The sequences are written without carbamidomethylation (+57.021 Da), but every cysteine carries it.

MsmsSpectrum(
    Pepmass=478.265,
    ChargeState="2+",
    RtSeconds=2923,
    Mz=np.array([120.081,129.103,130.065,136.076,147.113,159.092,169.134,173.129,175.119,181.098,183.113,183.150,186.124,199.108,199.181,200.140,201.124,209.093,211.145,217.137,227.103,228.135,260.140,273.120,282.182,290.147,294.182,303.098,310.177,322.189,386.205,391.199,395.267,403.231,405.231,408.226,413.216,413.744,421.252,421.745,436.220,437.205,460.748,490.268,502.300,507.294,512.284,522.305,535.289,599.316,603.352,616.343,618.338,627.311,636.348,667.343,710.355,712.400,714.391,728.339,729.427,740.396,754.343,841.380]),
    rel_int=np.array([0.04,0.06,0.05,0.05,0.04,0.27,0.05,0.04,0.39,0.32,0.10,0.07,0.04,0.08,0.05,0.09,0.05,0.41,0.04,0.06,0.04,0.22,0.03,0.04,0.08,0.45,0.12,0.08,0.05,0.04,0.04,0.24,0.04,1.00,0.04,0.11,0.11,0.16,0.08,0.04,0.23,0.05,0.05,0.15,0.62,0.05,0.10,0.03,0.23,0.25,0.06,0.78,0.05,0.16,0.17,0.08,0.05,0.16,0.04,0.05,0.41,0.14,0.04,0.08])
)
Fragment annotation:
175.12 y1+ +R
290.15 y2+ +D
403.23 y3+ +L
502.30 y4+ +V
616.34 y5+ +N
729.43 y6+ +L
413.74 y7++ +P
227.10 b2+ +EP
273.12 y2-NH3+
386.21 y3-NH3+
599.32 y5-NH3+
712.40 y6-NH3+
405.23 y7-NH3++
209.09 b2-H2O+
436.22 b4-H2O+
437.21 b4-NH3+
535.29 b5-H2O+
199.11 a2+
183.15 internal-PL-CO
200.14 internal-LN-CO
211.15 internal-PL
228.14 internal-LN
Shortlist:
1. EPLNVLDR | 0.99
PTMs: none | Chemical formula: C41H70N12O14 | Calculated monoisotopic mass: 954.5134 Da | Cleavages seen: 7 of 7 | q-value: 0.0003 | Measured neutral mass: 954.515 Da | Order not shown by the fragments: none

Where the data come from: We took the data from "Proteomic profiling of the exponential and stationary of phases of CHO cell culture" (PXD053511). The origin of the sample is Cricetulus griseus. Conditions of this sample: strain: CHO-K1GS (non-antibody producing); material: cell pellet; medium: CD FortiCHO with 4 mM L-glutamine; treatment: cycloheximide before harvest; dose: 100 µg/ml for 5 min; time: 96 h (exponential phase). Cleaved with trypsin. Mass spectrometer Orbitrap Eclipse, fragmentation HCD.